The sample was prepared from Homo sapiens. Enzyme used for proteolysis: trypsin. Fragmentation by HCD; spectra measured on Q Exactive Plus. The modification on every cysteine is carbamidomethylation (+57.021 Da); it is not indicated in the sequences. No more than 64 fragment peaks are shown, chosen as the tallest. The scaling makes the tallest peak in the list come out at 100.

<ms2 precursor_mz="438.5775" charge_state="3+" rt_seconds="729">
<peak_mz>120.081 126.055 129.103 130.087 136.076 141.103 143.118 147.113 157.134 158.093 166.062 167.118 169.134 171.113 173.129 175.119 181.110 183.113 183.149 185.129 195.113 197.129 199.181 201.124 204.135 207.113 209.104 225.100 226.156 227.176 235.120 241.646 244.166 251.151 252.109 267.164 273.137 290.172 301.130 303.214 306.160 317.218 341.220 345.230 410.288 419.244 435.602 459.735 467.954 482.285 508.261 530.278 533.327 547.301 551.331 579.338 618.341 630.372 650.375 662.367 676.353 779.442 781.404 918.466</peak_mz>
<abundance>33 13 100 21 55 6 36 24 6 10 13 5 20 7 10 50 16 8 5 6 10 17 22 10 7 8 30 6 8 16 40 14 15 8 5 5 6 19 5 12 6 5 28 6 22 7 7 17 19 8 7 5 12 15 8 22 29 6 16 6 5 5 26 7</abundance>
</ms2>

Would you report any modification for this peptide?
None.

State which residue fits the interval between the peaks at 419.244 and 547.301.
The observed gap, 128.057, agrees with the residue mass of glutamine (Q), 128.059.

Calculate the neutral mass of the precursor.
Evaluating 3 × (m/z − 1.00728) gives 1312.711 Da.

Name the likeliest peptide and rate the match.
{"GLKPHYAQLMR": 0.99}

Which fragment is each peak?
136.076 = Y immonium, 175.119 = y1, 143.118 = a2, 618.341 = y5, 781.404 = y6, 459.735 = y7++, 547.301 = y4, 158.093 = y1-NH3, 171.113 = b2, 918.466 = y7, 419.244 = y3, 508.261 = y8++, 141.103 = b3-H2O++, 306.160 = y2, 530.278 = y4-NH3, 267.164 = b5++

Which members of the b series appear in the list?
b2 and b5.

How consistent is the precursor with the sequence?
The calculated m/z comes out at 438.5764, for an error of +2.5 ppm.

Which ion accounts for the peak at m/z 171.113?
m/z 171.113 is assigned as b2, that is, the first 2 residues (GL), charge 1+.

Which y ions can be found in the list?
y1, y2, y3, y4, y5, y6, y7 and y8.